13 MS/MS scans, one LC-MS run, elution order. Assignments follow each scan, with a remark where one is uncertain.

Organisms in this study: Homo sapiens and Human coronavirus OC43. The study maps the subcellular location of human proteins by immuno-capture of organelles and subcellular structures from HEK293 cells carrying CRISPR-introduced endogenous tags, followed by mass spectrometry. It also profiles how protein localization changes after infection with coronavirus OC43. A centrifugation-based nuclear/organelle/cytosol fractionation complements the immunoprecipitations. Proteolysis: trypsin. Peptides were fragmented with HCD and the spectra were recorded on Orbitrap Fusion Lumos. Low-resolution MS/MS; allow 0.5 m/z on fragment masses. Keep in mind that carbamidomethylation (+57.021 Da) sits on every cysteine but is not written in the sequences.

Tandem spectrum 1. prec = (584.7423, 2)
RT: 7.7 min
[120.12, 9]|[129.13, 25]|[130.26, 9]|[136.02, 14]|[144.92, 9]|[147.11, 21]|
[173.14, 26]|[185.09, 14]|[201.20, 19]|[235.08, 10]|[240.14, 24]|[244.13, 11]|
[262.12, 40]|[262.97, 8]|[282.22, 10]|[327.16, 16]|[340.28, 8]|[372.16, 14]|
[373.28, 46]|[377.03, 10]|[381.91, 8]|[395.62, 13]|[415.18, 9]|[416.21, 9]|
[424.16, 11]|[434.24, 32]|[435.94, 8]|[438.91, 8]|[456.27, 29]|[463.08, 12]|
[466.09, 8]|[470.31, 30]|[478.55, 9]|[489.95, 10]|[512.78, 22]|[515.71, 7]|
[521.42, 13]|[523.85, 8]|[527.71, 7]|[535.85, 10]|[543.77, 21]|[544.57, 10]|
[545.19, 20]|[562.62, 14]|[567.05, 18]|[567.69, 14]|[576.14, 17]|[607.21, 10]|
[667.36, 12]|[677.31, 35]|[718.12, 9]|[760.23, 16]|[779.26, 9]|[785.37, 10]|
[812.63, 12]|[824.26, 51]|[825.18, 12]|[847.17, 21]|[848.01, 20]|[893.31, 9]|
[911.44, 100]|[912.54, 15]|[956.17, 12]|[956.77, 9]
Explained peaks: y1 +K = 147.11; y2 +D = 262.12; y4 +GD = 434.24; y6 +DQ = 677.31; y7 +M[Oxidation] = 824.26; y8 +S = 911.44; y8^2 = 456.27; y9^2 +L = 512.78; b6 = 607.21; y1-18 = 129.13; y2-18 = 244.13; y4-18 = 416.21; y5-17 = 545.19; y8-18 = 893.31; b3-18 = 240.14; b4-18 = 327.16; y7 13C = 825.18; y8 13C = 912.54
Putative peptide: GSLSM[Oxidation]DQGDDK
Confidence in the match: almost certain, 99%

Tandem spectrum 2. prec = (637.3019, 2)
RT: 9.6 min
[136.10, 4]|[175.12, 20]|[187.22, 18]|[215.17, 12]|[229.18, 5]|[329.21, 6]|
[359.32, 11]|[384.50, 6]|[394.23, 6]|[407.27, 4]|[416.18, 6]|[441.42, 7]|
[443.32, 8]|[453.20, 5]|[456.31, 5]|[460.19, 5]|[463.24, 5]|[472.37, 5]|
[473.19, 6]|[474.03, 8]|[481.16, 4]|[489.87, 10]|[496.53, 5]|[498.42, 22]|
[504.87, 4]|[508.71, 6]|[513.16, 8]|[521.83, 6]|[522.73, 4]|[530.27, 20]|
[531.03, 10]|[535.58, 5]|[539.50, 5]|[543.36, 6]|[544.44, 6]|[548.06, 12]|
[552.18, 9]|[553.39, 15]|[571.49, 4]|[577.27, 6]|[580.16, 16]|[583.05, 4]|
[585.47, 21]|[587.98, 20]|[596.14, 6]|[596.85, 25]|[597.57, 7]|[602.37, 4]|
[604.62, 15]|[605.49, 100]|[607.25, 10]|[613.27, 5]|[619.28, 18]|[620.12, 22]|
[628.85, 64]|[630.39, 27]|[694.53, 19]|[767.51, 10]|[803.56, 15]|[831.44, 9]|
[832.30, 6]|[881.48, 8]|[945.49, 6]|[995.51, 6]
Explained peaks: y1 +R = 175.12; y3 +AI = 359.32; y4 +T = 460.19; y5 +M[Oxidation] = 607.25; y6 +S = 694.53; y7 +H = 831.44; y8 +N = 945.49; y9^2 +N = 530.27; b2 +DV = 215.17; b3 +N = 329.21; a2 = 187.22; b5 or y10^2 = 580.16; y7 13C = 832.30
Putative peptide: DVNNHSM[Oxidation]TAIR
Confidence in the match: almost certain, 99%

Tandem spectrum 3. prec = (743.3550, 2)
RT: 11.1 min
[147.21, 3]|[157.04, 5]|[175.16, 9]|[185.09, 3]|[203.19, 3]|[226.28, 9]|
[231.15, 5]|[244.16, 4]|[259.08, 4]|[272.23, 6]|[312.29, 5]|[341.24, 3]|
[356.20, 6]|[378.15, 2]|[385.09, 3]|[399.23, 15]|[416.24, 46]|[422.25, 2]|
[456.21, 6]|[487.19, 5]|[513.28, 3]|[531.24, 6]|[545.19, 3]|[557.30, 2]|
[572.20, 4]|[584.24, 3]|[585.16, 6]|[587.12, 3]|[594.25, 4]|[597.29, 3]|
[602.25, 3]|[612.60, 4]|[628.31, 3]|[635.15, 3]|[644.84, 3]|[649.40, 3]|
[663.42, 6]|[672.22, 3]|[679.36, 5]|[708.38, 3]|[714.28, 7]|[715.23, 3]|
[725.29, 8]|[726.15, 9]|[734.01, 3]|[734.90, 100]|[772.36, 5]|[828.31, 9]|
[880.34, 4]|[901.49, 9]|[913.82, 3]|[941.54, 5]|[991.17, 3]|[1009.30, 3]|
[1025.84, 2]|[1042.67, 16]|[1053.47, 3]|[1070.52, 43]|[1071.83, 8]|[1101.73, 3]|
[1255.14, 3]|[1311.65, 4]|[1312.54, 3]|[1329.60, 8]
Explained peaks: y1 +R = 175.16; y4 +PSG = 416.24; y5 +E = 545.19; y7 +NL = 772.36; y8 +E = 901.49; y12 = 1329.60; b3 +RNN = 385.09; b4 +A = 456.21; b5 +E = 585.16; b6 +E = 714.28; b7 +N = 828.31; b8 +L = 941.54; b9 +E = 1070.52; y1-18 = 157.04; y4-17 = 399.23; b9-17 = 1053.47; a5 = 557.30; b6 13C = 715.23
Putative peptide: RNNAEENLEPSGR
Confidence in the match: almost certain, 99%

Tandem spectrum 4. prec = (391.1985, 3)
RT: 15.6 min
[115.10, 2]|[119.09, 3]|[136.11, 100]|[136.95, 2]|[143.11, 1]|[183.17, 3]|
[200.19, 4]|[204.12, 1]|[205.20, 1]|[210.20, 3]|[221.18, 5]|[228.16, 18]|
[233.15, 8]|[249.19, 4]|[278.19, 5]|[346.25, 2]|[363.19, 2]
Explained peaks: nothing assigned
Putative peptide: SPSAVAMQAGPR
Confidence in the match: about even, 60%

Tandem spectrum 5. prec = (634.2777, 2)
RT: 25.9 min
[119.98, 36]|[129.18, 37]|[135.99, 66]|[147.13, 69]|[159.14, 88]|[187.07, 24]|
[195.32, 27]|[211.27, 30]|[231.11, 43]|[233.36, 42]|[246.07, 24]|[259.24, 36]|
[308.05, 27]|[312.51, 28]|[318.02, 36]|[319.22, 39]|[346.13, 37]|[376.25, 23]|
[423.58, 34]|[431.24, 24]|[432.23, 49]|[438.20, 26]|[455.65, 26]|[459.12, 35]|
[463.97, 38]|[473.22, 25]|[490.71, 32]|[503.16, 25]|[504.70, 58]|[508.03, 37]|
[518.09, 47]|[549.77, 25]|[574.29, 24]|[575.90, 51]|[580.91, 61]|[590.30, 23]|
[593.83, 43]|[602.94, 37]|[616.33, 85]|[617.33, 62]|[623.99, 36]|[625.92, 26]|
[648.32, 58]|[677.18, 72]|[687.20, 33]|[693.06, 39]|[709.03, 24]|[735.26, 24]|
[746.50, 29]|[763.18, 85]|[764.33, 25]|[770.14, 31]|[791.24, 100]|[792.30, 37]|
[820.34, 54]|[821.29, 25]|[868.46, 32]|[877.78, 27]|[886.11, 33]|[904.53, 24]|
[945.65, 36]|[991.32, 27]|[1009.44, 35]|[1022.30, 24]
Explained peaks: y1 +K = 147.13; y2 +V = 246.07; y5 +WSE = 648.32; y6 +D = 763.18; y7^2 +M[Oxidation] = 455.65; y8 +V = 1009.44; b8 = 1022.30; y8-18 = 991.32; a2 = 231.11; imm W = 159.14; y6 13C = 764.33
Putative peptide: EEVM[Oxidation]DWSEVK
Confidence in the match: almost certain, 99%

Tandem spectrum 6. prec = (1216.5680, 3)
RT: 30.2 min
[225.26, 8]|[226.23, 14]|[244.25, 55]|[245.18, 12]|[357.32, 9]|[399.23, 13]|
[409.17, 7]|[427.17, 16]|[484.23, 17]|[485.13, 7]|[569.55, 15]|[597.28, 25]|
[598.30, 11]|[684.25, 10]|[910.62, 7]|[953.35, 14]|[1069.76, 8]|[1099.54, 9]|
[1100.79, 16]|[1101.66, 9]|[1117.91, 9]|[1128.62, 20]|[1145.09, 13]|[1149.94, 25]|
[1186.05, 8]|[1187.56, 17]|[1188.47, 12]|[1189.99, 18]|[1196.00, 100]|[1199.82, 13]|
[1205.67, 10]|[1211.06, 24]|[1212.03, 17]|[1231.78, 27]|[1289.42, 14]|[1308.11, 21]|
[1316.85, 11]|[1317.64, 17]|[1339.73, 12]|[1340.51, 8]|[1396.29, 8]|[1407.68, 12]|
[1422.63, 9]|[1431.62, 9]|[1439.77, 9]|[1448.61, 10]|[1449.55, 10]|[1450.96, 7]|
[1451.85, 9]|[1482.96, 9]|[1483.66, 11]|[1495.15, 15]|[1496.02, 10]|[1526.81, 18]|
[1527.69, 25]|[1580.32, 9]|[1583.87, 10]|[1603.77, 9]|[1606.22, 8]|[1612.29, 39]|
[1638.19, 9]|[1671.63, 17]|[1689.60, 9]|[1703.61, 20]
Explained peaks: y2 +PK = 244.25; y3 +L = 357.32; y21^2 = 1100.79; y29^2 = 1482.96; b4 = 427.17; b5 +G = 484.23; b6 +L = 597.28; b7 +S = 684.25; b12 = 1187.56; b15 +SSS = 1448.61; b27^2 = 1316.85; b30^2 +PIM[Oxidation] = 1495.15; y2-18 = 226.23; b4-18 = 409.17; b16-18 = 1527.69; a4 = 399.23; b5 13C = 485.13; b6 13C = 598.30; b12 13C = 1188.47; b15 13C = 1449.55
Putative peptide: SDSHGLSSSLTDSSSPGVGASCRPSSQPIM[Oxidation]SQSLPK
Confidence in the match: highly likely, 90%

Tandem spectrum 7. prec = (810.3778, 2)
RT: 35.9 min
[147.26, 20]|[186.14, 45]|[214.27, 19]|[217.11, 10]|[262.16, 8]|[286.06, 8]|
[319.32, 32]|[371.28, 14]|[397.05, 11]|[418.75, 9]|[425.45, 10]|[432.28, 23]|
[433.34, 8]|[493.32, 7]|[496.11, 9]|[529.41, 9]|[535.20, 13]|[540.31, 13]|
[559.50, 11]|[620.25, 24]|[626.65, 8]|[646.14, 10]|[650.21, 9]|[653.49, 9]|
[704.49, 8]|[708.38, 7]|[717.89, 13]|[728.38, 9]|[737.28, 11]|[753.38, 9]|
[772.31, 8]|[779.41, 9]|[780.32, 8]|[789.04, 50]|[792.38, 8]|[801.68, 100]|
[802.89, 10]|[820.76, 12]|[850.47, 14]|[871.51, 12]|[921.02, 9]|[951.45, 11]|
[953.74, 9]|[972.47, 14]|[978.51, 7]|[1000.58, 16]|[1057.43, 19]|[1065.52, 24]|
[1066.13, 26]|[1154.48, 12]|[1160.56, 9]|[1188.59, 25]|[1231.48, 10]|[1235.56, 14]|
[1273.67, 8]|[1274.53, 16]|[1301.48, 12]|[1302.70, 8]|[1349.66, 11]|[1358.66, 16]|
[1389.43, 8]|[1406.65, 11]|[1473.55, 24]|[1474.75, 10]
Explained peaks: y1 +K = 147.26; y2 +D = 262.16; y3 +G = 319.32; y4 +L = 432.28; y6 +GM = 620.25; b3 +RVD = 371.28; b7 = 871.51; b8 +E = 1000.58; b9 +G = 1057.43; b9^2 = 529.41; b10 +M = 1188.59; b11 +L = 1301.48; b12 +G = 1358.66; b13 +D = 1473.55; a6 = 772.31; a11 = 1273.67; parent-18^2 = 801.68; y4 13C = 433.34
Putative peptide: RVDENWAEGMLGDK
Confidence in the match: almost certain, 99%

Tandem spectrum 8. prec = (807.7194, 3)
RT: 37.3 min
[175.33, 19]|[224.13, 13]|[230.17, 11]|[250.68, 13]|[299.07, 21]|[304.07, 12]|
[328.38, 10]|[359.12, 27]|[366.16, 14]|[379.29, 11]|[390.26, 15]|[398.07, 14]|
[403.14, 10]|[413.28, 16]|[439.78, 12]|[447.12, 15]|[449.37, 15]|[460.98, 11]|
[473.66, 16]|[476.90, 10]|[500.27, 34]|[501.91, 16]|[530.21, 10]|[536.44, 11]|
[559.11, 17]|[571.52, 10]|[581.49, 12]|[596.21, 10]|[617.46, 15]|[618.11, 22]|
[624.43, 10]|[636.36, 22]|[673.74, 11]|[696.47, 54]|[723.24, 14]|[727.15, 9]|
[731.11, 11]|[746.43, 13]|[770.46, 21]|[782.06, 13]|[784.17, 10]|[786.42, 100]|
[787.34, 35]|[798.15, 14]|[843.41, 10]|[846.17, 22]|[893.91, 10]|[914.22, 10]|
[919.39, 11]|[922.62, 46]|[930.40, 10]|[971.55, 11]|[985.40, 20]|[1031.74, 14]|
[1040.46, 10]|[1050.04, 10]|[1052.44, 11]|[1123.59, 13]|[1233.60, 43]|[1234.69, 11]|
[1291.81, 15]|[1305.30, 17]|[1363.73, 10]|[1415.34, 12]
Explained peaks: y1 +R = 175.33; y2 +E = 304.07; y3 +V = 403.14; y4 +P = 500.27; y4^2 = 250.68; y6 +PV = 696.47; y7 +M[Oxidation] = 843.41; y8 +S = 930.40; y9^2 +W = 559.11; y16^2 = 893.91; b6 = 636.36; b14^2 = 746.43; b4-18 = 390.26; b8-18 = 786.42; b8-18 13C = 787.34
Putative peptide: AAQHDLPASEGEVWSM[Oxidation]PVPVER
Confidence in the match: highly likely, 90%

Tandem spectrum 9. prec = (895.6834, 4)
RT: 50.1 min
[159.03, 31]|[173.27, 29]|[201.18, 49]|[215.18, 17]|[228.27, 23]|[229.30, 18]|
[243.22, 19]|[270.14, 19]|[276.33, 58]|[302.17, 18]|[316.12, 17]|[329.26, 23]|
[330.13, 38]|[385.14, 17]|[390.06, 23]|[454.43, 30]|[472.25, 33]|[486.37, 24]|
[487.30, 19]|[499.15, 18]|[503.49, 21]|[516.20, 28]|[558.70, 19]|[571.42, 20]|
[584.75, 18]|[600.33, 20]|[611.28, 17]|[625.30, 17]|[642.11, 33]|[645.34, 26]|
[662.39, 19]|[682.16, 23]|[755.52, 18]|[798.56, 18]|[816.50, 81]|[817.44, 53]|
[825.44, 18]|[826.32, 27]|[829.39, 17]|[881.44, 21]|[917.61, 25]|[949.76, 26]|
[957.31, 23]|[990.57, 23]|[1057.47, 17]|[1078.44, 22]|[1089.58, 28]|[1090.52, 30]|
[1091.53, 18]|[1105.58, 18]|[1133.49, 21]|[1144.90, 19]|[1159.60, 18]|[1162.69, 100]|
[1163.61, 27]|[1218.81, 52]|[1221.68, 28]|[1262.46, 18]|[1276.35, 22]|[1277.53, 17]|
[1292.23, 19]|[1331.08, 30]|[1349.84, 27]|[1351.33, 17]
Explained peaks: y2 +TR = 276.33; y6 = 662.39; y8 +PG = 816.50; y11 +ATT = 1089.58; y17^2 = 825.44; y26^2 = 1218.81; b2 +EI = 243.22; b4 +ND = 472.25; b5 +V = 571.42; b6 +A = 642.11; y4-18 = 486.37; y6-17 = 645.34; y8-18 = 798.56; b6-17 = 625.30; a2 = 215.18; a3 = 329.26; y9 or y19^2 = 917.61; y8 13C = 817.44
Putative peptide: EINDVAGEIDSVTSSGTAPSTTVSTAATTPGSAIDTR
Confidence in the match: highly likely, 90%

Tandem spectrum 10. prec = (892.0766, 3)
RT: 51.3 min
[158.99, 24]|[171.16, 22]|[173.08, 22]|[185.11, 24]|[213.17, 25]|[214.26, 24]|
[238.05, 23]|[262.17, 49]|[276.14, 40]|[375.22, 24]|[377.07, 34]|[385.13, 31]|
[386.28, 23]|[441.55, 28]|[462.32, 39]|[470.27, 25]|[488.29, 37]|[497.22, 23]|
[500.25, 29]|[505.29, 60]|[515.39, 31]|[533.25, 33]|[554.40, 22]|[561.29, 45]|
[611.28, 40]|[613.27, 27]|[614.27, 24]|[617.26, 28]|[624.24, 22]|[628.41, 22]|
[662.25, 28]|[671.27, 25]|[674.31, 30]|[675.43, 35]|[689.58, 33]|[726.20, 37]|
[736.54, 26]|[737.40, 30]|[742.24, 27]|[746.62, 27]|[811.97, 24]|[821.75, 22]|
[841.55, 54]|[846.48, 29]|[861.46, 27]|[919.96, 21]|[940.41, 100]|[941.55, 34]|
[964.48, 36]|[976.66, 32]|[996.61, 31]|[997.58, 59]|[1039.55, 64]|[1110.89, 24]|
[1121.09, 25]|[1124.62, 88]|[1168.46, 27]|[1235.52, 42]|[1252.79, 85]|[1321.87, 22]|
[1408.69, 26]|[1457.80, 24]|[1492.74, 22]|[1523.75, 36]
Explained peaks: y4 = 554.40; y5 +G = 611.28; y6 +D = 726.20; y7 +D = 841.55; y8 +V = 940.41; y9 +V = 1039.55; y15 = 1492.74; y18^3 or y11^2 = 613.27; y20^3 or y13^2 = 689.58; y8 13C = 941.55
Putative peptide: [Gln->pyro-Glu]-QIPSAEDLETDGGGPGQVVDDGLEHR
Confidence in the match: highly likely, 90%

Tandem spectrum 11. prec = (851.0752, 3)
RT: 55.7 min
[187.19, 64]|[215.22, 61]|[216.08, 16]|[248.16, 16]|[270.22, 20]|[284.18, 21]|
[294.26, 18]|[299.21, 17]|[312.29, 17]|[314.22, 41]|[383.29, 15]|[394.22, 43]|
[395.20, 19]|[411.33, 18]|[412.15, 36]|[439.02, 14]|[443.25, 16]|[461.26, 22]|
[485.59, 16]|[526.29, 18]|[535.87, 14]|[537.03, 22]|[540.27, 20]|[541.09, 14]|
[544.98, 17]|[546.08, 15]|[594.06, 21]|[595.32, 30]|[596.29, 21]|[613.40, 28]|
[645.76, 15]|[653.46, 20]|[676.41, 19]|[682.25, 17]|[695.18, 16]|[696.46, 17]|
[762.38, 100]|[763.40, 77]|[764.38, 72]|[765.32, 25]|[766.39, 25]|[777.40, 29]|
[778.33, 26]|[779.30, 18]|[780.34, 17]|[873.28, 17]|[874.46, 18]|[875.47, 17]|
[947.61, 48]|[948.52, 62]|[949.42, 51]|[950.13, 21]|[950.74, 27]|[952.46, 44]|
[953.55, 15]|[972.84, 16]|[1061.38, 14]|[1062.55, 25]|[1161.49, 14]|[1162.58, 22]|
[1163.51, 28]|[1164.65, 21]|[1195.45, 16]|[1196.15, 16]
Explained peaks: y2 +TK = 248.16; y3 +Y = 411.33; y4 +E = 540.27; y5 +L = 653.46; y8 +GEI = 952.46; y10 +NE = 1195.45; b3^2 +QWN = 215.22; b17^2 = 950.13; y3-17 = 394.22; b3-17 = 412.15; b5-18 = 595.32; b6-18 = 682.25; b5 or b11-18^2 = 613.40; y8 13C = 953.55
Putative peptide: QWNLASPSEETLNEGEILEYTK
Confidence in the match: highly likely, 90%

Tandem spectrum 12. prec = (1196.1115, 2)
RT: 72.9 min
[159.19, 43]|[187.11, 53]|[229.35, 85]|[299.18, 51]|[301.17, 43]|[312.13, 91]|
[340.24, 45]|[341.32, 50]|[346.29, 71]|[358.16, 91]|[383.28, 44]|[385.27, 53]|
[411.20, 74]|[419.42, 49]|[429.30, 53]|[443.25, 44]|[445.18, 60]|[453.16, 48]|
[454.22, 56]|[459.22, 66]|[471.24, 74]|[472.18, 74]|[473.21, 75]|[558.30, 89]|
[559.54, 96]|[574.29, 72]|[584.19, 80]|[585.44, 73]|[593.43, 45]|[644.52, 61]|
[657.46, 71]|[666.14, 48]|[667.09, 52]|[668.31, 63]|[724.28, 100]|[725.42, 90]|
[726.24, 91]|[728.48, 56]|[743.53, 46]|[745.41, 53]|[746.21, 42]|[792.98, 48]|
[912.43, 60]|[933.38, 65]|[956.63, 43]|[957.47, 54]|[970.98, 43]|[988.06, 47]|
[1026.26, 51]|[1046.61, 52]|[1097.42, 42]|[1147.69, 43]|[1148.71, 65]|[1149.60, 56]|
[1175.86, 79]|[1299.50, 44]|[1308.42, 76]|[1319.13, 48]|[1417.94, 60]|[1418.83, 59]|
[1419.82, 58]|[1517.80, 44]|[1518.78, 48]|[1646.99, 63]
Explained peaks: y4 = 445.18; y5 +L = 558.30; y6 +V = 657.46; y9 +SLV = 956.63; y13 = 1417.94; b3 +EDI = 358.16; b4 +A = 429.30; b3-18 = 340.24; b4-18 = 411.20; imm W = 159.19; y13 13C = 1418.83
Putative peptide: EDIAMWEVNEAFSLVVLANIK
Confidence in the match: highly likely, 90%

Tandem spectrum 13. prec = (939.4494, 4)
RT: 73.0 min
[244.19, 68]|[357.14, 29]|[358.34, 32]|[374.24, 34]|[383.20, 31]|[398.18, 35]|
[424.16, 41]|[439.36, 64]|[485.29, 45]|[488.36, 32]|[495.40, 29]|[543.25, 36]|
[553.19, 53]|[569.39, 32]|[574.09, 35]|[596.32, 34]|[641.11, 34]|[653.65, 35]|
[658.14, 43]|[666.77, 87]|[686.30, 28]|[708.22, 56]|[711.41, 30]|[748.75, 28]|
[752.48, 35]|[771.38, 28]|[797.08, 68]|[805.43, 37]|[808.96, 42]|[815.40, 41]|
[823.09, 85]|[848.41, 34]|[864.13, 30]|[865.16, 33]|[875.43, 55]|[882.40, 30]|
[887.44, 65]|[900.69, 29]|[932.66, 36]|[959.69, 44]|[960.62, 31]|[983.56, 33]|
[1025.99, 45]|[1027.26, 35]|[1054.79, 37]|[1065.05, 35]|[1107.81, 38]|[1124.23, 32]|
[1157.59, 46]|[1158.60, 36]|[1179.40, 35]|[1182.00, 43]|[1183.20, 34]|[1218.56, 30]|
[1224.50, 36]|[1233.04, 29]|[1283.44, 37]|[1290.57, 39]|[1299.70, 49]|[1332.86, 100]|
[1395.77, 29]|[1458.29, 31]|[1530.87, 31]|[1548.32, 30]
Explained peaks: y3 +HAR = 383.20; y8 = 882.40; y9 +T = 983.56; y10 +A = 1054.79; y20^2 = 1182.00; b4 = 495.40; b10 = 1179.40
Putative peptide: AYMELVNNMLLTAELYLQWCDEATVGEITHAR
Confidence in the match: highly likely, 90%